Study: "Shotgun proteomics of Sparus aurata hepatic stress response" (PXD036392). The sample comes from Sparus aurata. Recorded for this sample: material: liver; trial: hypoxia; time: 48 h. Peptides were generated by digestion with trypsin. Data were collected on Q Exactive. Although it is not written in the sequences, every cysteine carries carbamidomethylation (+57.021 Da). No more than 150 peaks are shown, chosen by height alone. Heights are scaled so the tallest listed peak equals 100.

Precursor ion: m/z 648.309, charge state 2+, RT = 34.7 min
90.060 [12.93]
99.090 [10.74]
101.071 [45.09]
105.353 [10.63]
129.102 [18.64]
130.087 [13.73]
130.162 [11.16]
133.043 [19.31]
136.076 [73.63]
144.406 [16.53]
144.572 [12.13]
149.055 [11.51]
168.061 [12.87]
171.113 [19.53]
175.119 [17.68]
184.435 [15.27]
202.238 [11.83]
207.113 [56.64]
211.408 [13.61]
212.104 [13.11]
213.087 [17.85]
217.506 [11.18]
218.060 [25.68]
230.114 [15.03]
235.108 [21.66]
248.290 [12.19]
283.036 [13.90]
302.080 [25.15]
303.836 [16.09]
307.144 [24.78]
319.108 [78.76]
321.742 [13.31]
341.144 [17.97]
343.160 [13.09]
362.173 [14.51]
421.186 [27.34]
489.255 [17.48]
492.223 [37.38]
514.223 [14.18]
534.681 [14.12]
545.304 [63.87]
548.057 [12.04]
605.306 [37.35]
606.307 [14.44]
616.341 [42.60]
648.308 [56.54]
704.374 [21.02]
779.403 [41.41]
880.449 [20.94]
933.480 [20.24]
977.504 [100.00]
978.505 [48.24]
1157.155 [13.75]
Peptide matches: {"CGTPTYAPSVSR": "firm"}
Modifications: only the fixed ones | Elemental formula: C54H86N16O19S | Matched intensity: 52% | Cleavages seen: 7 of 11 | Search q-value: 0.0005 | Source protein: Proproteinase E-like (LOC115591486, A0A671WL09) | Protein positions: 17-28 | Species: Sparus aurata | Precursor neutral mass: 1294.603 Da | Termini: one end was not made by the enzyme
Peak annotations:
977.504: y9
319.108: b3
136.076: Imm-Y
545.304: y5
207.113: YA-CO internal
648.308: p(2+)
978.505: y9+i
616.341: y6
779.403: y7
218.060: b2
235.108: YA internal
880.449: y8
133.043: a1
175.119: y1
489.255: y9(2+)
362.173: PTY internal